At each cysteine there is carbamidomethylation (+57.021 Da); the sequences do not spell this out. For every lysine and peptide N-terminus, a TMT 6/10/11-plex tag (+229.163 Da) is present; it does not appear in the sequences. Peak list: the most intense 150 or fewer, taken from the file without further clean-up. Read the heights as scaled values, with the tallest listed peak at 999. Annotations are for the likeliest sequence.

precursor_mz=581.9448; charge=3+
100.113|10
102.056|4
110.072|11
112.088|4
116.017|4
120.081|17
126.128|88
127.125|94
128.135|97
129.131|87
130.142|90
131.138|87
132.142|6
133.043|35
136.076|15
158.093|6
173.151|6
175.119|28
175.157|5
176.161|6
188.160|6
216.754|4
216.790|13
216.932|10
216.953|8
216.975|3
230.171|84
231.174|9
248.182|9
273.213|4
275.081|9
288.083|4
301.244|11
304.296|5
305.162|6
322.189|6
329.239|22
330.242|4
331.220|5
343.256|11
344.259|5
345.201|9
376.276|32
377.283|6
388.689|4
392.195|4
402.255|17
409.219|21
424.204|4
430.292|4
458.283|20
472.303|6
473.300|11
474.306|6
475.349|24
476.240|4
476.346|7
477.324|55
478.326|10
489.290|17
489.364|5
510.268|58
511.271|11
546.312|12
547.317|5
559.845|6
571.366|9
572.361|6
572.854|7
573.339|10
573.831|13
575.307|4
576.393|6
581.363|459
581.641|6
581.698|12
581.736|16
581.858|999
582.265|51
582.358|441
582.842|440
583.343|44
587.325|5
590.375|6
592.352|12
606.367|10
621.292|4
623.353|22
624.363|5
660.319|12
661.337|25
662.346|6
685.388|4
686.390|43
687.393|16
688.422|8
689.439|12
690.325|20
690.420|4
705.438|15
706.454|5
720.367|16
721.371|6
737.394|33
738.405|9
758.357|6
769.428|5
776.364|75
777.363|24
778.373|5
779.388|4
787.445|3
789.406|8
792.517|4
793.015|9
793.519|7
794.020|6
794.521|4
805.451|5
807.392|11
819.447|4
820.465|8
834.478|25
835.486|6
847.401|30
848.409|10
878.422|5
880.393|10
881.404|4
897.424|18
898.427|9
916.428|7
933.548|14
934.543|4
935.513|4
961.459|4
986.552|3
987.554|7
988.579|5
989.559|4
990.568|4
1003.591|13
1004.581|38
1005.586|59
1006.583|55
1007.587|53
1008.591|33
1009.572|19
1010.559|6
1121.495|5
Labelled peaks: [(112.088, "imm R-NH3"), (120.081, "imm F"), (126.128, "tag reporter"), (127.125, "tag reporter"), (128.135, "tag reporter"), (129.131, "tag reporter"), (130.142, "tag reporter"), (131.138, "tag reporter"), (132.142, "tag reporter+i"), (133.043, "imm C(cam)"), (158.093, "y1-NH3"), (175.119, "y1"), (230.171, "intact tag"), (231.174, "intact tag+i"), (288.083, "int GDD"), (305.162, "y2-NH3"), (322.189, "y2"), (331.220, "b1"), (392.195, "y3-NH3"), (402.255, "b2"), (409.219, "y3"), (489.290, "b3"), (510.268, "y4"), (511.271, "y4+i"), (546.312, "b4"), (547.317, "b4+i"), (623.353, "y5"), (661.337, "b5"), (662.346, "b5+i"), (720.367, "y6-NH3"), (721.371, "y6-NH3+i"), (737.394, "y6"), (738.405, "y6+i"), (758.357, "b6-H2O"), (776.364, "b6"), (777.363, "b6+i"), (778.373, "b6+2i"), (847.401, "b7"), (848.409, "b7+i"), (880.393, "y7-NH3"), (897.424, "y7"), (898.427, "y7+i")]
Match: TASGDDACNLTSFR [firm]
Elemental formula: C68[13C]4H115N20[15N]O27S | Error: +1.7 ppm | Cleavages seen: 13 of 13 | Measured neutral mass: 1742.813 Da | Stretches of unproven order: none

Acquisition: organism=Rattus norvegicus. Experimental condition: material: adenohypophysis; multiplexed conditions: negative control and GnRH (gonadorelin) treated. Protein digestion was performed with trypsin. The instrument was Q Exactive HF, and the fragmentation method was HCD.